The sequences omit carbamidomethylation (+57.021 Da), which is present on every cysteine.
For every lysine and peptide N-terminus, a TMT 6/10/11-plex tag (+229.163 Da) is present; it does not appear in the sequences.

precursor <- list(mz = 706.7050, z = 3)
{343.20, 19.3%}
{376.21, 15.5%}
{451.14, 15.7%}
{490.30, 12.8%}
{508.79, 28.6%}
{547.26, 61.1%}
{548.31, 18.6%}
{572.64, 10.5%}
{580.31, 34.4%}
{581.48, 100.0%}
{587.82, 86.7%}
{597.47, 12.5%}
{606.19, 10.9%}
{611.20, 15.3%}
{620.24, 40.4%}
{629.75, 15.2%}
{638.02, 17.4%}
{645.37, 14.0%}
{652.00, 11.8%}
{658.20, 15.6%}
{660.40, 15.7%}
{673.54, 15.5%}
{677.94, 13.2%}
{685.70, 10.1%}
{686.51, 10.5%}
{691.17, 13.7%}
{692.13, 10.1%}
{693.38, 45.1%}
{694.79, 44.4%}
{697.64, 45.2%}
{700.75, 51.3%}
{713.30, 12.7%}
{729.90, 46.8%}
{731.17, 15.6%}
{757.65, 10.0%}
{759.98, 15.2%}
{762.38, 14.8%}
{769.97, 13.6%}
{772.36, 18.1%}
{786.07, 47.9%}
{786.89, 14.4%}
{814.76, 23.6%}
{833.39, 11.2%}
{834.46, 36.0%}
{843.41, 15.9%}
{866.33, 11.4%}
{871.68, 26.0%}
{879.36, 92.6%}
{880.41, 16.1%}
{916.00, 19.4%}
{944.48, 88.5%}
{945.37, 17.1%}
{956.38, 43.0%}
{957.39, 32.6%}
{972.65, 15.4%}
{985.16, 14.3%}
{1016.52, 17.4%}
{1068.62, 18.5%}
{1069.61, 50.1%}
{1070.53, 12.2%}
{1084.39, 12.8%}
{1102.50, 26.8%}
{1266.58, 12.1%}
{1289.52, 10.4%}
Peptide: WLSNVDGTHWLEYIR
How sure: 0.99
Elemental formula: C96[13C]4H145N24[15N]O26
Calculated monoisotopic mass: 2117.0897 Da
Backbone bonds with an ion: 10 of 14
From protein: Phosphatidylinositol-3-phosphate phosphatase MTMR1 (MTMR1, Q13613)
Precursor neutral mass: 2117.093 Da
Order taken from the database: W1-N4, G7-T8
Identified fragments:
451.14: y(3)
508.79: y(7)++
580.31: y(4)
587.82: y(9)++
620.24: b(9)++
645.37: y(10)++
693.38: y(5)
694.79: y(11)++
700.75: p-H2O+++
713.30: b(10)++ or b(4)-NH3
769.97: b(11)++
834.46: b(12)++
879.36: y(6)
880.41: y(6) isotope
916.00: b(13)++
944.48: b(6)
945.37: b(6) isotope
972.65: b(14)++
1016.52: y(7)
1102.50: b(8)
1289.52: y(10)

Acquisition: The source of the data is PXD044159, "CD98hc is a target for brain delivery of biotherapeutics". The sample comes from Homo sapiens. The sample was digested using trypsin. Fragmentation: CID; instrument: Orbitrap Fusion. Low-resolution MS/MS; allow 0.5 m/z on fragment masses.